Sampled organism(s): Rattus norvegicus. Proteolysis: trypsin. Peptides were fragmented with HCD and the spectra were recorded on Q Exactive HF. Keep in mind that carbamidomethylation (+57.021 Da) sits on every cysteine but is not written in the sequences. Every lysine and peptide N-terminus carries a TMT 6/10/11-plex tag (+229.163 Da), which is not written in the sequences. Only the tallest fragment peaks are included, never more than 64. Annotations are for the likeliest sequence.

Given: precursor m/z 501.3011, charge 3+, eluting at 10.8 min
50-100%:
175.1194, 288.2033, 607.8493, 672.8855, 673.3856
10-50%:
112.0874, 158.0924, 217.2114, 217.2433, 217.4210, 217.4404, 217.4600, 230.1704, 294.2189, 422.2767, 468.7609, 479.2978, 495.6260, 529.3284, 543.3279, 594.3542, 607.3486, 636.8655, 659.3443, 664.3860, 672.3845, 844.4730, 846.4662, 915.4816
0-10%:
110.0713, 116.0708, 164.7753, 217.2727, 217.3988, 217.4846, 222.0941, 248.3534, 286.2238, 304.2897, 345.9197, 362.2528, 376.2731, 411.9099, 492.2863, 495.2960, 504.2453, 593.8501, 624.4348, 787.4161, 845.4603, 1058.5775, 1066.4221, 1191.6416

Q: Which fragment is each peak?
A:
175.1194 → y1+ +R
288.2033 → y2+ +L
659.3443 → y5+ +NQE
294.2189 → b1++ +K
422.2767 → b3++ +QQ
479.2978 → b4++ +N
543.3279 → b5++ +Q
607.8493 → b6++ +E
664.3860 → b7++ +L
158.0924 → y1-NH3+
495.2960 → precursor-H2O+++
495.6260 → precursor-NH3+++
112.0874 → Imm-R-NH3
230.1704 → intact tag

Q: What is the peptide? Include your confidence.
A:
1) KQQNQELR (prob. 0.99)

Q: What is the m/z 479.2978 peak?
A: The ion b4++ gives the peak at m/z 479.2978; it corresponds to the first 4 residues (KQQN), charge 2+.

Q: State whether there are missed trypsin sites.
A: 1: after K1.